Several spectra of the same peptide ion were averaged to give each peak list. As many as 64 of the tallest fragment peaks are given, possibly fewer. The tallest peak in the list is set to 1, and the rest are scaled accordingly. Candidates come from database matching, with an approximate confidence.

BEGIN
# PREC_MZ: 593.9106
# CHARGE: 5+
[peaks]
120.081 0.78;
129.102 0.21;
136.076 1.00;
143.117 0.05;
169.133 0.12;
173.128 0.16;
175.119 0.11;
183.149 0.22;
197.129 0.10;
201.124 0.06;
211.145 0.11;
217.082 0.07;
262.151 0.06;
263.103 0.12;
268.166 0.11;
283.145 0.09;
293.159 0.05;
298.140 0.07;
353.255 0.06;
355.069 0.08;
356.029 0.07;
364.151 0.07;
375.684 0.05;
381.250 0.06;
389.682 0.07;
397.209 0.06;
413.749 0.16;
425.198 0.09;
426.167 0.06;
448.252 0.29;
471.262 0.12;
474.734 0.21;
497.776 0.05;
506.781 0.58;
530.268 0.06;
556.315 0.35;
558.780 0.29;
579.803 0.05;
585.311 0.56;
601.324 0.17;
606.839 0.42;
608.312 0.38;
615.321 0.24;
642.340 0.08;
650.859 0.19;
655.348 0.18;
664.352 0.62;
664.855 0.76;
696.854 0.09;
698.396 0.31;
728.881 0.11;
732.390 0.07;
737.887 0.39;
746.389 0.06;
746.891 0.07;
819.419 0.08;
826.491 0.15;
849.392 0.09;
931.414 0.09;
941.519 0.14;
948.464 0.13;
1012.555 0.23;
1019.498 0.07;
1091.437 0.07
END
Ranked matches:
#1 VPLADM[+15.9949]PHAPIGLYFDTVADKIHSVSR - confident, 98%
Mods: oxidation on M6
Elemental formula: C134H209N35O39S
Theoretical neutral mass: 2964.5168 Da
Backbone bonds with an ion: 18 of 26
Protein: Dual specificity protein phosphatase 14 (DUSP14, O95147)
Protein positions: 76-102
Residues whose order the peaks leave open: V1-P2, L3-A4, D5-A9, P10-I11, S24-V25
Assigned peaks:
175.119 y1
262.151 y2
448.252 y4
585.311 y5
293.159 y5^2+
698.396 y6
826.491 y7
413.749 y7^2+
941.519 y8
471.262 y8^2+
1012.555 y9
506.781 y9^2+
556.315 y10^2+
606.839 y11^2+
664.352 y12^2+
737.887 y13^2+
819.419 y14^2+
197.129 b2
381.250 b4
948.464 b9
474.734 b9^2+
579.803 b11^2+
608.312 b12^2+
664.855 b13^2+
746.389 b14^2+
497.776 y9-H2O^2+
655.348 y12-H2O^2+
728.881 y13-H2O^2+
169.133 a2
353.255 a4
173.128 internal TV-CO
183.149 internal PL-CO
201.124 internal TV
211.145 internal PL
217.082 internal DT
263.103 internal FD
268.166 internal PIG
364.151 internal FDT
397.209 internal PLAD
426.167 internal YFD
120.081 imm. F
136.076 imm. Y
746.891 b14^2+ iso1

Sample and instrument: In terms of species, the sample is from Homo sapiens. Frag. method: HCD.